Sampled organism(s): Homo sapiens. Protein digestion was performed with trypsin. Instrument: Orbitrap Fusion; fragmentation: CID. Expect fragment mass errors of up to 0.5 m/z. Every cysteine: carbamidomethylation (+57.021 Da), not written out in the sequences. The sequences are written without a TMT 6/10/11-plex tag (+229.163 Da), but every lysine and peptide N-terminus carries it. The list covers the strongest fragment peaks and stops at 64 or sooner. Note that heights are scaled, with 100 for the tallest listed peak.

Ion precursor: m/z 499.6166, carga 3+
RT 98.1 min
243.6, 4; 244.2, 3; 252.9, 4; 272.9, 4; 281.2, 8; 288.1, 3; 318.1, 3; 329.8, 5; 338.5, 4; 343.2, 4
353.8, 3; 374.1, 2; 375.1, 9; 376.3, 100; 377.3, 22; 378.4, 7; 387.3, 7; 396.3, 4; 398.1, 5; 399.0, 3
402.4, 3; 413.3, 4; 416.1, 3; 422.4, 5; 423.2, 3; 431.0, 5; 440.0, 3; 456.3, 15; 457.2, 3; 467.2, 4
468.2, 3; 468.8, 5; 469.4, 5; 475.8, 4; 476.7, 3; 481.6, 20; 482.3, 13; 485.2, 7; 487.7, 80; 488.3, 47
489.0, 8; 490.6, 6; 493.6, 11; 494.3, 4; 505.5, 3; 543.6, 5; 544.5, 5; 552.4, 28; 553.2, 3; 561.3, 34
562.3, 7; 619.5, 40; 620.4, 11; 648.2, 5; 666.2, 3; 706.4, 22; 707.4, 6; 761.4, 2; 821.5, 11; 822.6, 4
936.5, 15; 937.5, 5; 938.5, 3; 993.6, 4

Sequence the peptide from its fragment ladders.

Neutral mass 1495.828 Da (precursor m/z 499.6166, 3+).

For the b series, read from the N-terminus and start from a proton (1.007):
b1 343.2: +342.2 = L/I with the terminal +229.16
b2 456.3: +113.1 = L/I
b3 619.5: +163.2 = Y
b4 706.4: +86.9 = S
b5 821.5: +115.1 = D
b6 936.5: +115.0 = D
b7 993.6: +57.1 = G
From the last b ion to the whole peptide (MH+ - H2O): 485.2 = a gap that may be K(+229.16) + Q (this step gives no order)

That gives LLYSDDG{485.2}; these steps do not settle the rest. I and L are not distinguished.

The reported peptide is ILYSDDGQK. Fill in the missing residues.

QK(+229.16) accounts for the 485.2 gap (calc. 485.316).
The whole peptide comes to 1495.829 Da, against 1495.828 measured.

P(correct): 99%
Fragment matches: 281.2 [y_3²⁺], 343.2 [b_1], 376.3 [y_1], 377.3 [y_1 iso1], 396.3 [y_5²⁺], 456.3 [b_2], 457.2 [b_2 iso1], 468.8 [b_6²⁺], 488.3 [b_7-H2O²⁺], 493.6 [precursor-H2O³⁺], 552.4 [b_8-H2O²⁺], 561.3 [y_3], 562.3 [y_3 iso1], 619.5 [b_3], 620.4 [b_3 iso1], 706.4 [b_4], 707.4 [b_4 iso1], 821.5 [b_5], 822.6 [b_5 iso1], 936.5 [b_6], 937.5 [b_6 iso1], 993.6 [b_7]